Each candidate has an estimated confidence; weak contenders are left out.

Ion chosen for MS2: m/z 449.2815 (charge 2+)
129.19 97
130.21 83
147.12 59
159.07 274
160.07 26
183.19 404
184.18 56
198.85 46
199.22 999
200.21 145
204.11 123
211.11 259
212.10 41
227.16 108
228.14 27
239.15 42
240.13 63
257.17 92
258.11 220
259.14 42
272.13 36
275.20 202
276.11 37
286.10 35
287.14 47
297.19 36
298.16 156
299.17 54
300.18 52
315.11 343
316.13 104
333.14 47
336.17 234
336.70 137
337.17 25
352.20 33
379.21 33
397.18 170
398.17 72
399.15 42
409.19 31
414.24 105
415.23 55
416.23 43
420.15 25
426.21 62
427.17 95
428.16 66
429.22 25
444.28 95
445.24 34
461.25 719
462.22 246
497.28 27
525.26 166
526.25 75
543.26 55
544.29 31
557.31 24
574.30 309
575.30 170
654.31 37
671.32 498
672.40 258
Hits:
- LIPIWQK (prob. 99%)
Calculated monoisotopic mass: 896.5484 Da | Share of listed intensity explained: 53% | Bonds covered: 5 of 6 | Protein: Glutamate--tRNA ligase (gltX, Q119Z5) | Position in protein: 336-342 | Precursor neutral mass: 896.548 Da
What each peak is: 147.12 y1, 159.07 immonium W, 199.22 a2, 227.16 b2, 257.17 y2-H2O, 258.11 y2-NH3, 275.20 y2, 336.17 y5^2, 444.28 y3-NH3, 445.24 y3-NH3 13C, 461.25 y3, 462.22 y3 13C, 557.31 y4-NH3, 574.30 y4, 654.31 y5-NH3, 671.32 y5, 672.40 y5 13C

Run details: Sample source (organism): Trichodesmium erythraeum IMS101. Recorded for this sample: strain: IMS101. Digestion protease: trypsin. The measurements were made on Orbitrap Fusion. Fragment masses are of low resolution, good to about 0.5 m/z.